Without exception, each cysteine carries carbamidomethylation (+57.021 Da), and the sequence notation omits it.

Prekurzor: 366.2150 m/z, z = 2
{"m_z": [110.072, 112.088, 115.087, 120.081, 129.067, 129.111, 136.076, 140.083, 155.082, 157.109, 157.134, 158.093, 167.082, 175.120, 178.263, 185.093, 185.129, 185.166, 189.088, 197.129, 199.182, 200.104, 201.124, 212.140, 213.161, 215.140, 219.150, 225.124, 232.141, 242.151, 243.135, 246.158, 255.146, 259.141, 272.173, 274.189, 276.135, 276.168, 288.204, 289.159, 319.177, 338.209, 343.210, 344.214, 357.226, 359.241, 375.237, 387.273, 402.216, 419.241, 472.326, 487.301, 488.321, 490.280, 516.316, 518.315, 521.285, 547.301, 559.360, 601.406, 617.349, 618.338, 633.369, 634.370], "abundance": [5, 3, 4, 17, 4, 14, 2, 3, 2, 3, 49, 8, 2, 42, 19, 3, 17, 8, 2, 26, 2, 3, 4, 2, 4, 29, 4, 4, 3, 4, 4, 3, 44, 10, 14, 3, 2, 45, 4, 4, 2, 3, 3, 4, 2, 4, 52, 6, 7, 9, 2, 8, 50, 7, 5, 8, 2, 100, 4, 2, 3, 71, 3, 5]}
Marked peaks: {"y5": 547.301, "y6": 618.338, "a2": 157.134, "y2-NH3": 255.146, "y1": 175.120, "b2": 185.129, "immonium F": 120.081, "y2": 272.173, "y3": 419.241, "y1-NH3": 158.093, "y3-NH3": 402.216, "y4": 490.280, "internal AG": 129.067, "b3": 242.151, "internal AGA": 200.104, "immonium R-NH3": 112.088, "y1-H2O": 157.109, "internal GAF": 276.135}
Hits:
* LAGAFPR	firm, 99%
Precursor error: +3.9 ppm; Protein's organism: Rhizobium etli; Neutral mass: 730.415 Da; Residues whose order the peaks leave open: none

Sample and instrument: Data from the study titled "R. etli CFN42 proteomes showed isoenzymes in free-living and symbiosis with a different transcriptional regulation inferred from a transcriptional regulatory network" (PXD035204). The biological material was derived from Rhizobium etli CFN 42. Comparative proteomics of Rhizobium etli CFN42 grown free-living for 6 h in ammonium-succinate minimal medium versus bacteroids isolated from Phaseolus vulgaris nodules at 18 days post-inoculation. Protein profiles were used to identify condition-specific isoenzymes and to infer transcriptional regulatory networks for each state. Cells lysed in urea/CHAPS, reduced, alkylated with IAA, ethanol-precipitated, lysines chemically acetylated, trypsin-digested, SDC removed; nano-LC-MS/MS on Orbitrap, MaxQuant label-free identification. Digestion was done with trypsin. Instrument: LTQ; fragmentation: HCD.